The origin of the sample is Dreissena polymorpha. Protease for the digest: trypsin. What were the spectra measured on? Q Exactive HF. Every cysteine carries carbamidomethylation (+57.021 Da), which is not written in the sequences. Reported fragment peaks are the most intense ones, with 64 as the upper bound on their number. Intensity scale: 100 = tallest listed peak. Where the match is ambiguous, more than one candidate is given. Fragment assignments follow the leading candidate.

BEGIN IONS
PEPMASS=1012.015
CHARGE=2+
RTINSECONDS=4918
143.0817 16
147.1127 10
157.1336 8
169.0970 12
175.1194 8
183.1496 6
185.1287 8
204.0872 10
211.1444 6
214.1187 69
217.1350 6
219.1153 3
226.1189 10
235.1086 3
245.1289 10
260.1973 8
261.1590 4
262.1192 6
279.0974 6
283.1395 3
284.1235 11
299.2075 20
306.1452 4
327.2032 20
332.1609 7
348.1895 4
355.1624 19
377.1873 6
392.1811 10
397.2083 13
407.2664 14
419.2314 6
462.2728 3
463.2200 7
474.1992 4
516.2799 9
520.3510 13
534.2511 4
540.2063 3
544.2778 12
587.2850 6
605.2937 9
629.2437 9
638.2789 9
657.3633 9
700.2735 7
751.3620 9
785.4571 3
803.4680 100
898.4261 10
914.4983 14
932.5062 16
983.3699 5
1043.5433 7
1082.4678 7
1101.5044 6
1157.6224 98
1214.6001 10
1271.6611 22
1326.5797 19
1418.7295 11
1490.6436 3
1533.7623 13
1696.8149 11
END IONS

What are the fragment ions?
143.0817 [b2], 147.1127 [y1], 157.1336 [internal-AL-CO], 185.1287 [internal-AL], 214.1187 [b3], 226.1189 [internal-PQ], 260.1973 [y2], 261.1590 [internal-LF], 262.1192 [internal-FN], 279.0974 [internal-YD], 284.1235 [internal-EPG], 299.2075 [a4], 327.2032 [b4], 348.1895 [internal-ALY], 355.1624 [internal-PQE], 392.1811 [internal-LYD], 397.2083 [internal-PGEL], 407.2664 [y3], 419.2314 [internal-AALY], 463.2200 [internal-ALYD], 474.1992 [internal-DFNP], 520.3510 [y4], 540.2063 [internal-YDFN], 544.2778 [internal-PGELF], 587.2850 [b6-H2O], 605.2937 [b6], 638.2789 [internal-PQEPGE], 657.3633 [internal-PGELFL], 785.4571 [y7-H2O], 803.4680 [y7], 914.4983 [y8-H2O], 932.5062 [y8], 1043.5433 [y9-NH3], 1157.6224 [y10], 1271.6611 [y11], 1418.7295 [y12], 1533.7623 [y13], 1696.8149 [y14]

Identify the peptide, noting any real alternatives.
AAALYDFNPQEPGELFLK
Confidence: 99%

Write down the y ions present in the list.
y1, y2, y3, y4, y7, y8, y10, y11, y12, y13 and y14.